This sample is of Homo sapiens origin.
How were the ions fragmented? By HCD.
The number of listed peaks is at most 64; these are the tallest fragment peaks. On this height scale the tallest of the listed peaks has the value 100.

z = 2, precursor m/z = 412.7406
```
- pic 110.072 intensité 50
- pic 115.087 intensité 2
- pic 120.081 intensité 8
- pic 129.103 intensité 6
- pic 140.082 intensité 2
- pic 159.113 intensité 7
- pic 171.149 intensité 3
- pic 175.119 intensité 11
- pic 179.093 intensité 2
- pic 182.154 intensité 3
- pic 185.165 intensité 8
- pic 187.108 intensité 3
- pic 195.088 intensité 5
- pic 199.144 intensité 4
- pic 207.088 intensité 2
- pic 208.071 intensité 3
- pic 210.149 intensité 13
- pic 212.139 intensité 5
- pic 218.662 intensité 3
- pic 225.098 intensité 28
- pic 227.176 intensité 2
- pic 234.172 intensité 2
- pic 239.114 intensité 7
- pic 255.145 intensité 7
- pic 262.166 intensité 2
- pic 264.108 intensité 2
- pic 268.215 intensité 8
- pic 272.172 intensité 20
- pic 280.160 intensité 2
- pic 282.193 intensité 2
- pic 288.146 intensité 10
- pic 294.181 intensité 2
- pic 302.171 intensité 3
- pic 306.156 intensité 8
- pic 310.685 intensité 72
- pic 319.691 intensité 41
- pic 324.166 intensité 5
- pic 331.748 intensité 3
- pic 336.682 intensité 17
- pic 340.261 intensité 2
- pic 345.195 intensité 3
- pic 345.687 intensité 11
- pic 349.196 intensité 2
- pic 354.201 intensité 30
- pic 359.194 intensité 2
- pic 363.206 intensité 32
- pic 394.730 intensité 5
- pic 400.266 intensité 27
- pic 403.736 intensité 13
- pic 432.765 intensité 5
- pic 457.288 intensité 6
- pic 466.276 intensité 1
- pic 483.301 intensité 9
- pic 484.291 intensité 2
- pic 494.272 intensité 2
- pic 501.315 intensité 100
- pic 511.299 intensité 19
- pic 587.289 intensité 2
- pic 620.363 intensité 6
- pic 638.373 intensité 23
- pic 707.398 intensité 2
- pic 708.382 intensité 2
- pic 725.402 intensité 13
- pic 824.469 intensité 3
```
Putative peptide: VSHTKPR
Posterior probability: 99%
Intensity explained: 74%
Bonds covered: 6 of 6
Protein match: WD repeat domain phosphoinositide-interacting protein 1 (WIPI1, Q5MNZ9)
Protein's organism: Homo sapiens
Neutral mass: 823.467 Da
Order not shown by the fragments: none
What each peak is:
```
- pic 110.072 intensité 50 = Imm-H
- pic 115.087 intensité 2 = n/a
- pic 120.081 intensité 8 = n/a
- pic 129.103 intensité 6 = n/a
- pic 140.082 intensité 2 = n/a
- pic 159.113 intensité 7 = a2
- pic 171.149 intensité 3 = n/a
- pic 175.119 intensité 11 = y1
- pic 179.093 intensité 2 = n/a
- pic 182.154 intensité 3 = n/a
- pic 185.165 intensité 8 = n/a
- pic 187.108 intensité 3 = b2
- pic 195.088 intensité 5 = n/a
- pic 199.144 intensité 4 = n/a
- pic 207.088 intensité 2 = int(SH-H2O)
- pic 208.071 intensité 3 = n/a
- pic 210.149 intensité 13 = n/a
- pic 212.139 intensité 5 = n/a
- pic 218.662 intensité 3 = n/a
- pic 225.098 intensité 28 = int(SH)
- pic 227.176 intensité 2 = n/a
- pic 234.172 intensité 2 = n/a
- pic 239.114 intensité 7 = int(HT)
- pic 255.145 intensité 7 = y2-NH3
- pic 262.166 intensité 2 = n/a
- pic 264.108 intensité 2 = n/a
- pic 268.215 intensité 8 = n/a
- pic 272.172 intensité 20 = y2
- pic 280.160 intensité 2 = n/a
- pic 282.193 intensité 2 = n/a
- pic 288.146 intensité 10 = n/a
- pic 294.181 intensité 2 = n/a
- pic 302.171 intensité 3 = n/a
- pic 306.156 intensité 8 = b3-H2O
- pic 310.685 intensité 72 = y5-H2O++
- pic 319.691 intensité 41 = y5++
- pic 324.166 intensité 5 = b3
- pic 331.748 intensité 3 = n/a
- pic 336.682 intensité 17 = n/a
- pic 340.261 intensité 2 = n/a
- pic 345.195 intensité 3 = n/a
- pic 345.687 intensité 11 = n/a
- pic 349.196 intensité 2 = n/a
- pic 354.201 intensité 30 = y6-H2O++
- pic 359.194 intensité 2 = n/a
- pic 363.206 intensité 32 = y6++
- pic 394.730 intensité 5 = n/a
- pic 400.266 intensité 27 = y3
- pic 403.736 intensité 13 = prec-H2O++
- pic 432.765 intensité 5 = n/a
- pic 457.288 intensité 6 = n/a
- pic 466.276 intensité 1 = n/a
- pic 483.301 intensité 9 = y4-H2O
- pic 484.291 intensité 2 = y4-NH3
- pic 494.272 intensité 2 = n/a
- pic 501.315 intensité 100 = y4
- pic 511.299 intensité 19 = n/a
- pic 587.289 intensité 2 = n/a
- pic 620.363 intensité 6 = y5-H2O
- pic 638.373 intensité 23 = y5
- pic 707.398 intensité 2 = y6-H2O
- pic 708.382 intensité 2 = y6-NH3
- pic 725.402 intensité 13 = y6
- pic 824.469 intensité 3 = prec
```